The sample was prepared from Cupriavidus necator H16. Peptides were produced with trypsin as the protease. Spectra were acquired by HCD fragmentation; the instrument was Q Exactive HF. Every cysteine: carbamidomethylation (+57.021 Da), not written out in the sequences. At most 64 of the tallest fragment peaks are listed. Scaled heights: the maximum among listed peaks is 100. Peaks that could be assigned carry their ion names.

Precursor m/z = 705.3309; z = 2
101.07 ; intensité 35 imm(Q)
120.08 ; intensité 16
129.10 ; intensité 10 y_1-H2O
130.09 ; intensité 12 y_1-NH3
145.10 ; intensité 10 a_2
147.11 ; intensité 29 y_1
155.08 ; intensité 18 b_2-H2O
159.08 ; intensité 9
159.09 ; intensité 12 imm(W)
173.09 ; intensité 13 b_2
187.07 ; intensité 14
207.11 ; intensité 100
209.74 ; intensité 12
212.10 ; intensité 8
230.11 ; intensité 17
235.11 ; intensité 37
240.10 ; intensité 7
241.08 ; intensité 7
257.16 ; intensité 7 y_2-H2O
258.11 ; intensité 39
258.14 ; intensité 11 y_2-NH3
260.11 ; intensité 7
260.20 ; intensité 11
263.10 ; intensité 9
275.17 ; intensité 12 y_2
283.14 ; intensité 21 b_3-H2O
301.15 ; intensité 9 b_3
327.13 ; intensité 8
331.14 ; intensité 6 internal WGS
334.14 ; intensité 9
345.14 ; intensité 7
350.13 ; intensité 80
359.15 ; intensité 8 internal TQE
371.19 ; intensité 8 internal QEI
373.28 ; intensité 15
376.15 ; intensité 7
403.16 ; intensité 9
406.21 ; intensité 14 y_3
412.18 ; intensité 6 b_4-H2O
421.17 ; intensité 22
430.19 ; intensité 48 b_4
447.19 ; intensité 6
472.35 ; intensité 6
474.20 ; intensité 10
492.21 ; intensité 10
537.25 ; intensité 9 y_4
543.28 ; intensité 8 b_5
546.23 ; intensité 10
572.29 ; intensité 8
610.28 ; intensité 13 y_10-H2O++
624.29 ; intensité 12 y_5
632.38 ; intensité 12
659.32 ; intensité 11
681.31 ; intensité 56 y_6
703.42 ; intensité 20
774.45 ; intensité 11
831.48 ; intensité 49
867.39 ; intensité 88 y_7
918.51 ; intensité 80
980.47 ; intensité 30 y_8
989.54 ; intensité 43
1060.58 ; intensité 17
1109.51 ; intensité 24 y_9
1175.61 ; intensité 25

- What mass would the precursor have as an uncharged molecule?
  1408.647 Da. Working: subtract the proton mass 1.00728 from the m/z, then multiply by 2.

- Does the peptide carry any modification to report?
  No modifications to list.

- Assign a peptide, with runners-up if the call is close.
  ATQEIWGSMMQK
Confidence in the match: firm, 99%
Probable second peptide in the scan: SFDAASGAACVIIK, charge 2, m/z 705.36; its peaks: b_2 235.11, y_2 260.20, b_3 350.13, y_3 373.28, b_4 421.17, y_4 472.35, b_5 492.21, y_5 632.38, y_6 703.42, y_7 774.45, y_8 831.48, y_9 918.51, y_10 989.54, y_11 1060.58, y_12 1175.61